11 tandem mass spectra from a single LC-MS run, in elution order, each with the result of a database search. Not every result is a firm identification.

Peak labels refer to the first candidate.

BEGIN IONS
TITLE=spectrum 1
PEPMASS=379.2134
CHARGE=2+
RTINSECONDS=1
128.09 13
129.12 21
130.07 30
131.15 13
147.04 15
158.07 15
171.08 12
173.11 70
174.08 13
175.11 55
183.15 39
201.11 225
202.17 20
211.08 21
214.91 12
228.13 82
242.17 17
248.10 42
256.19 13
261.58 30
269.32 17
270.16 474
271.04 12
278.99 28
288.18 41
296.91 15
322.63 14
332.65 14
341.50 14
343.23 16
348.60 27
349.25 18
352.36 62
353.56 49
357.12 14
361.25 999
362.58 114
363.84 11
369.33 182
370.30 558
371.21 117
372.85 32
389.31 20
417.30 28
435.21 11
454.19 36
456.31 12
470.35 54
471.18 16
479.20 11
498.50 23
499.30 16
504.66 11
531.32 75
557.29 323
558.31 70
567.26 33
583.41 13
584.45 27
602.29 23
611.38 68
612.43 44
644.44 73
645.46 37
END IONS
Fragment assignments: a4 361.25 | prec-H2O²⁺ 370.30 | b3-H2O 270.16 | y5 557.29 | b2 201.11 | y3 369.33 | y6 644.44 | a2 173.11 | y5 M+1 558.31 | y1 175.11 | y4 470.35 | b3 288.18 | b2-H2O 183.15 | y6 M+1 645.46 | b4 389.31 | y4 M+1 471.18
Rank 1: ISSTPPR - moderate
Neutral mass: 756.412 Da

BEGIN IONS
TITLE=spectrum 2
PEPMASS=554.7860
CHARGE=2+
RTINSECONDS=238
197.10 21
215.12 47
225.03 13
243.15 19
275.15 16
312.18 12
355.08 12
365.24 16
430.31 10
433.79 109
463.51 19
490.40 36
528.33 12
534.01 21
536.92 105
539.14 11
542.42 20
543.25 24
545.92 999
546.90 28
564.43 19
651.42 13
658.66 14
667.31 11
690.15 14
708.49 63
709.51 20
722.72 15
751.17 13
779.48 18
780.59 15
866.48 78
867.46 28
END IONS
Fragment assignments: prec-H2O²⁺ 545.92 | y9²⁺ 433.79 | y9 866.48 | y7 708.49 | a2 215.12 | y10²⁺ 490.40 | y9 M+1 867.46 | y7 M+1 709.51
Rank 1: EISAGSTGMKK - very high
Modified residues: none
Organism: Trypanosoma brucei
Neutral mass: 1107.557 Da

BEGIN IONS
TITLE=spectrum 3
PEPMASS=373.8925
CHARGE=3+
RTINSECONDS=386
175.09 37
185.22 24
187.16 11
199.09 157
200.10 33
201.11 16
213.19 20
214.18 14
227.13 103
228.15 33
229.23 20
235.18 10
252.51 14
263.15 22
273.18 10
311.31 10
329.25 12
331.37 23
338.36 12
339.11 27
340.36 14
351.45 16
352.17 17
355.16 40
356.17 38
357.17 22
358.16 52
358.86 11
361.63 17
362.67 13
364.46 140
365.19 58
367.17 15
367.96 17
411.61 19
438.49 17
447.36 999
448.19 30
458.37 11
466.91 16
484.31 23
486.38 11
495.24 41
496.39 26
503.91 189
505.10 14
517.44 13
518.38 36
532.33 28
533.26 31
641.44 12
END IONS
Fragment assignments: y8²⁺ 447.36 | y9²⁺ 503.91 | a2 199.09 | b2 227.13 | y6²⁺ 355.16
Rank 1: LLALGHDRPK - low
Neutral mass: 1118.656 Da

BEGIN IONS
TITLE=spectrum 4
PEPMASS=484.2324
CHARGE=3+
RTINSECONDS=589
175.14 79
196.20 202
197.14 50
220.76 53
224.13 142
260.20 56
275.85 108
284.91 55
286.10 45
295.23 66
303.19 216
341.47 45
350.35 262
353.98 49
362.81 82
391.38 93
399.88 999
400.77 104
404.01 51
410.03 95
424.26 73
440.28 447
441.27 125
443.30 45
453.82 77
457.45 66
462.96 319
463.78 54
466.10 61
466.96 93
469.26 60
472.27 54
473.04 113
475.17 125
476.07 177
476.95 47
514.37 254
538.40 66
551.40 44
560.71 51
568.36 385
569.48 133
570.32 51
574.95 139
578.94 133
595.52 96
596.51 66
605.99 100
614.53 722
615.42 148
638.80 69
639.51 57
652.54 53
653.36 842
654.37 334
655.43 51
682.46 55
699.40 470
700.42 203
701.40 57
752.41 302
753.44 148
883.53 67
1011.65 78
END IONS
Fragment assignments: y3²⁺ 196.20 | b4-NH3 or y8-NH3²⁺ 473.04 | b8²⁺ 466.96 | y3 391.38 | y9²⁺ 538.40 | y2 260.20
Rank 1: EMDNAHFSKMLK - moderate
Neutral mass: 1449.675 Da

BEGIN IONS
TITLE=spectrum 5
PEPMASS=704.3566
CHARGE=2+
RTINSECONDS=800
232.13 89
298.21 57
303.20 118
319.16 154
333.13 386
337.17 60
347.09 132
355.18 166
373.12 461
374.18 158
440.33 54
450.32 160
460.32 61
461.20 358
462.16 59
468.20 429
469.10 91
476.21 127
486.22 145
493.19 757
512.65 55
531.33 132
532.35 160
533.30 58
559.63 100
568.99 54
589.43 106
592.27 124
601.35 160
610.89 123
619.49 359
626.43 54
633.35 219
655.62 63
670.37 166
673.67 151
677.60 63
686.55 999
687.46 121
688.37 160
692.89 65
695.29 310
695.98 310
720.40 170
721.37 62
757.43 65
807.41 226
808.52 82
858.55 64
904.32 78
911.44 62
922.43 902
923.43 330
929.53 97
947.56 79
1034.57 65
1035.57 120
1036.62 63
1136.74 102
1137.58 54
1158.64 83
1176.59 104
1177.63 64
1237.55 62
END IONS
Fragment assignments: b4 373.12 | y11²⁺ 619.49 | prec-H2O²⁺ 695.29 | b8 807.41 | b6 633.35 | b7 720.40 | y6-H2O 670.37 | b4-H2O 355.18 | y6 688.37 | y5 601.35 | b4 M+1 374.18 | y9 1035.57 | b11 1176.59 | y2 232.13 | b11-H2O 1158.64 | b8 M+1 808.52 | y7-H2O 757.43 | b11 M+1 1177.63 | y9 M+1 1036.62 | b7 M+1 721.37 | y11 1237.55
Rank 1: VASDM(ox)ISSRGRGR - very low
Neutral mass: 1406.699 Da

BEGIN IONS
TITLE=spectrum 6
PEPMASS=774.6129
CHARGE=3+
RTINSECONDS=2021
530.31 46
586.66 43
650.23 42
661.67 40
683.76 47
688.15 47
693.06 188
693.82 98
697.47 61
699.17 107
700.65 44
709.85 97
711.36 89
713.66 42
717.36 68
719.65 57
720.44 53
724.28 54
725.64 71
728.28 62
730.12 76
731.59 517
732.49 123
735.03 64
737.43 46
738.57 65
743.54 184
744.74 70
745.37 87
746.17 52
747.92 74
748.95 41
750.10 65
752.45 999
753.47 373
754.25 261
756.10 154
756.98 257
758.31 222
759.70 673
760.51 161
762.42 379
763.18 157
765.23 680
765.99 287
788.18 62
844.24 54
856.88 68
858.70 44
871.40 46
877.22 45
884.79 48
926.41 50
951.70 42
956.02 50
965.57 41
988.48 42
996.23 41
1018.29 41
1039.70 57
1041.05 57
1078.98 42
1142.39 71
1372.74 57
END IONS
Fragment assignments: none made
Rank 1: no reliable match
Neutral mass: 2320.817 Da

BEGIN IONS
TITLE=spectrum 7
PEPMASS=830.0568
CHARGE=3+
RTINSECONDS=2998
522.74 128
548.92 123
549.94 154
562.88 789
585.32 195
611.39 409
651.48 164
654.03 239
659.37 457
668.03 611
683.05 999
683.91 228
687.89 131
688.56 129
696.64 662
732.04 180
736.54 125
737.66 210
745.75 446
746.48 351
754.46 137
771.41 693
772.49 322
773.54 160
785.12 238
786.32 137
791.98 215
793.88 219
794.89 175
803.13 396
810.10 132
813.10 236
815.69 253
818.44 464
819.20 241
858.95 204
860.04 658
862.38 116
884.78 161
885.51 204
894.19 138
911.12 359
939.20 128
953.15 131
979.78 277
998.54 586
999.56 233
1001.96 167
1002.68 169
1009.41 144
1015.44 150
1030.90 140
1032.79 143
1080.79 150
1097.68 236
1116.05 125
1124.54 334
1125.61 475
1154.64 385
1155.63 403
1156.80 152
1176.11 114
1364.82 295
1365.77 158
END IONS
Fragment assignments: none made
Rank 1: unassigned
Neutral mass: 2487.149 Da

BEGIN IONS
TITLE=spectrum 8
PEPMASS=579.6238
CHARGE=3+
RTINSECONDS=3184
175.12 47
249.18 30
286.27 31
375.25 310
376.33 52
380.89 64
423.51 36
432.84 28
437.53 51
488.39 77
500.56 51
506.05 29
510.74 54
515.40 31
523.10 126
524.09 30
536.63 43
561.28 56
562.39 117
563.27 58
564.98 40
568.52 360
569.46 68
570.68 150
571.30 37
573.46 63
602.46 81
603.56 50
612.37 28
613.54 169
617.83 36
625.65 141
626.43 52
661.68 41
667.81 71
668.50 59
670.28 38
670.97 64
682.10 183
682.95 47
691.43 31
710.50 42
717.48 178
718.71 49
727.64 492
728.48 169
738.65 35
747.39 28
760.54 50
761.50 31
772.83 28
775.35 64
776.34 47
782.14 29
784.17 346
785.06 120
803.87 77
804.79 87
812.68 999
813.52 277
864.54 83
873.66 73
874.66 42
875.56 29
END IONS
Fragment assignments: none made
Rank 1: no reliable match
Neutral mass: 1735.850 Da

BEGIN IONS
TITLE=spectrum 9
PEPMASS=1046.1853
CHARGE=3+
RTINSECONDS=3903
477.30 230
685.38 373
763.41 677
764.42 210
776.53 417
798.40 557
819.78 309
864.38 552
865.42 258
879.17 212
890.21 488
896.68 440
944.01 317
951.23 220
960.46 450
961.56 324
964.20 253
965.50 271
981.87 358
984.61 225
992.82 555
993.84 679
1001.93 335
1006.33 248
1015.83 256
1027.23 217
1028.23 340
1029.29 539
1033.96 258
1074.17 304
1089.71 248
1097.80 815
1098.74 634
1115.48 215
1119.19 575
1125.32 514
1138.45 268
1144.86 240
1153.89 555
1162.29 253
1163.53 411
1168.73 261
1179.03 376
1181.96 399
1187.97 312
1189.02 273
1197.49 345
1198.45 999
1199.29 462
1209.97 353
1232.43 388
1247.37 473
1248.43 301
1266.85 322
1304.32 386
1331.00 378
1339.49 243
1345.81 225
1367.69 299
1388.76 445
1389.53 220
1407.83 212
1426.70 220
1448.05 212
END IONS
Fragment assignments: y19²⁺ or b11 1097.80 | b19²⁺ 993.84 | y6 763.41 | y7 864.38 | y15²⁺ 896.68 | b22²⁺ 1187.97 | y7 M+1 865.42 | b19-H2O²⁺ 984.61 | b13 1345.81 | y6 M+1 764.42
Rank 1: VILGTSMLKPGTFPGLVC(cam)NTWTPSDC(cam)ER - very low
Neutral mass: 3135.534 Da

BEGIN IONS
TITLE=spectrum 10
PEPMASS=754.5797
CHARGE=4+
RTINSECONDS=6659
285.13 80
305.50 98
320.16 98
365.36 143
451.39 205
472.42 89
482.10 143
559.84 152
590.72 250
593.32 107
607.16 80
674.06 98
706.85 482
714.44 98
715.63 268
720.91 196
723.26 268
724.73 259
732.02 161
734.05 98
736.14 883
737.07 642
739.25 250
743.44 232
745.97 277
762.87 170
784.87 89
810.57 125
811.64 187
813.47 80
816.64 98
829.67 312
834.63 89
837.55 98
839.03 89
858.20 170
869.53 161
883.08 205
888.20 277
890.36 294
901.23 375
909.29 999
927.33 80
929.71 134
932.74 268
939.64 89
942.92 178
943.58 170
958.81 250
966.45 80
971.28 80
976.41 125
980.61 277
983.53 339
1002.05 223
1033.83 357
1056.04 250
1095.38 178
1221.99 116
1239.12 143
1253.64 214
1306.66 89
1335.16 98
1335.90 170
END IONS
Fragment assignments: none made
Rank 1: not identified
Neutral mass: 3014.290 Da

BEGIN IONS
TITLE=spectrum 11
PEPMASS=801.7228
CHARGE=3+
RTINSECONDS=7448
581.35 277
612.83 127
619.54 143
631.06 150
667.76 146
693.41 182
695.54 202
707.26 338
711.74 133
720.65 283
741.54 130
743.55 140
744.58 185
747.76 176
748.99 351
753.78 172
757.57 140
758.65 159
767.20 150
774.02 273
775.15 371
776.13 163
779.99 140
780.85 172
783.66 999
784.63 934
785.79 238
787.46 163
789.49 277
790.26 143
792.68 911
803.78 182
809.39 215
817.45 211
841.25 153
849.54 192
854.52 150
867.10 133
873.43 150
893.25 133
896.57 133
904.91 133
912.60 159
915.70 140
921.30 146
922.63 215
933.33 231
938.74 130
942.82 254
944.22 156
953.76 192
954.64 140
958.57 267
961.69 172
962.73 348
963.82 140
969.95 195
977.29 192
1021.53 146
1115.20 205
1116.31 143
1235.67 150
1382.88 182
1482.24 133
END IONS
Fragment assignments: y4 581.35 | y16²⁺ 958.57 | y6 809.39 | y7 922.63 | b20²⁺ 1115.20 | y5 695.54 | y14²⁺ 849.54 | b13 1382.88 | b18²⁺ 961.69 | b8-H2O 787.46 | b12 1235.67 | y8 1021.53 | b6 619.54 | y15²⁺ 893.25 | b14²⁺ 741.54
Rank 1: ALVFGMSVEDGEFVINNVC(cam)FR - moderate
Neutral mass: 2402.147 Da

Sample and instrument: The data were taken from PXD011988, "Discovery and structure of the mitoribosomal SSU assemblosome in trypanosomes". The sample was prepared from Trypanosoma brucei brucei TREU927. The digest was prepared with trypsin. Acquisition was done on LTQ Orbitrap Elite. Fragment masses are of low resolution, good to about 0.5 m/z.